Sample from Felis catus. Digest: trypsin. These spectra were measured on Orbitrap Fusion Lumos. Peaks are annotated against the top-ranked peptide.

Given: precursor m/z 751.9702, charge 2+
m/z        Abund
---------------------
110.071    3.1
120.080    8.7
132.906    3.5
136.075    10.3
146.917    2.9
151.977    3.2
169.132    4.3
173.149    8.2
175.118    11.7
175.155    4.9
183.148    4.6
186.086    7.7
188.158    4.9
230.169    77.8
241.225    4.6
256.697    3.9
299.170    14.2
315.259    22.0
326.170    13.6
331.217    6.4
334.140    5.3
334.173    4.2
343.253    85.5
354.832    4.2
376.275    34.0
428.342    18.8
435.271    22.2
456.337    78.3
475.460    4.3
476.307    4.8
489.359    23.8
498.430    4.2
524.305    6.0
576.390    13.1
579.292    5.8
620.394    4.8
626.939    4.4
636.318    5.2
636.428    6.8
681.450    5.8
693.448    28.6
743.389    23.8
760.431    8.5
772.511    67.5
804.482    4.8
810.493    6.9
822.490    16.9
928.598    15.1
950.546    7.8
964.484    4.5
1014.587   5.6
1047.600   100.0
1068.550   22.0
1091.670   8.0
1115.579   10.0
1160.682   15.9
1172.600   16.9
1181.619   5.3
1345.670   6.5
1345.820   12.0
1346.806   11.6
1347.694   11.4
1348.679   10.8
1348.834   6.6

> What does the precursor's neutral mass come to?
1501.926 Da, i.e. (m/z − 1.00728) × 2.

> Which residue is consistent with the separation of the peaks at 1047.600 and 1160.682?
The match is leucine or isoleucine (L/I): gap 113.082, residue mass 113.084.

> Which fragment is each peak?
ion	m/z
y1	376.28
y2	489.36
y3	636.43
y4	693.45
y5	822.49
y6	950.55
y7	1047.60
y7++	524.31
y8	1160.68
b1	343.25
b2	456.34
b4	681.45
b5	810.49
b7	1014.59
y5-H2O	804.48
a1	315.26
a2	428.34
EGF internal	334.14
imm. F	120.08
cleaved tag	230.17

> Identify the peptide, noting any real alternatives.
[+229.1629]-LLPQEGFLK[+229.1629] (confidence 99%)

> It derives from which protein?
Membrane insertase YidC/Oxa/ALB C-terminal domain-containing protein (OXA1L, A0ABI7XJ16), residues 355 to 363.

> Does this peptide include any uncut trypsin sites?
No missed cleavages.

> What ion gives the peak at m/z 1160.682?
The identity of the m/z 1160.682 peak is y8: the last 8 residues (LPQEGFLK), charge 1+.

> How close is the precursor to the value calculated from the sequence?
We calculate m/z 751.9710, so the error is -1.0 ppm.